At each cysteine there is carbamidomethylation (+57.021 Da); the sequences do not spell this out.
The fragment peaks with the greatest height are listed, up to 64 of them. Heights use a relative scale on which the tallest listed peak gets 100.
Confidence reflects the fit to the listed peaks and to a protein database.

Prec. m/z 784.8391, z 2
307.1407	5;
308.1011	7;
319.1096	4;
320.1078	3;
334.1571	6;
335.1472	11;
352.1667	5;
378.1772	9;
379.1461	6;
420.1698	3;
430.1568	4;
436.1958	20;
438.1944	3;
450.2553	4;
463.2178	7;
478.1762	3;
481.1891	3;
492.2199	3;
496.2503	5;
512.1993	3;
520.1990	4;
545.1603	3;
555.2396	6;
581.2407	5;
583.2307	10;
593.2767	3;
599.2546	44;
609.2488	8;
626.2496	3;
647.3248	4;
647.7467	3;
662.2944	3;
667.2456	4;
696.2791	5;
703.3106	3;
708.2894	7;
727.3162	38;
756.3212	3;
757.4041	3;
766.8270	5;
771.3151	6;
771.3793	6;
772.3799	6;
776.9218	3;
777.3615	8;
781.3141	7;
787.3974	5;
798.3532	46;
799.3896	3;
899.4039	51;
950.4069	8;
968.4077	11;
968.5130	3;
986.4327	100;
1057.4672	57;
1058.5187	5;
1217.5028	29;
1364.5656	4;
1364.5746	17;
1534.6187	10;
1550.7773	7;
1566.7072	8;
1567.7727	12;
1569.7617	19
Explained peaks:
y2 +CR 335.1472
y3 +T 436.1958
y4 +Y 599.2546
y5 +Q 727.3162
y6 +A 798.3532
y7 +T 899.4039
y8 +S 986.4327
y9 +A 1057.4672
y10 +C 1217.5028
y10²⁺ 609.2488
y11 +F 1364.5746
y12²⁺ +F 756.3212
b3 +GFF 352.1667
b4 +C 512.1993
b5 +A 583.2307
b7 +ST 771.3151
y4-H2O 581.2407
y8-H2O 968.4077
b3-H2O 334.1571
a5 555.2396
Peptide: GFFCASTAQYTCR, probability 90%
PTMs: only the fixed ones
Calculated monoisotopic mass: 1567.6548 Da
Explained intensity: 67%
Backbone bonds with an ion: 11 of 12
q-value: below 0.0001
Precursor neutral mass: 1567.664 Da
Stretches of unproven order: C12-R13

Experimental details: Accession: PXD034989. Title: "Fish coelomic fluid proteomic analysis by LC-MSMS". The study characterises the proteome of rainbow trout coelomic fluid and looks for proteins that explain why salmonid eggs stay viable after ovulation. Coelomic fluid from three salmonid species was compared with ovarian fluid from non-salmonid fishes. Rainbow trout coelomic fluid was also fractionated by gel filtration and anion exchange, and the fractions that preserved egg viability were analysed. Proteins were cut into peptides with trypsin. The instrument in this experiment was timsTOF Pro.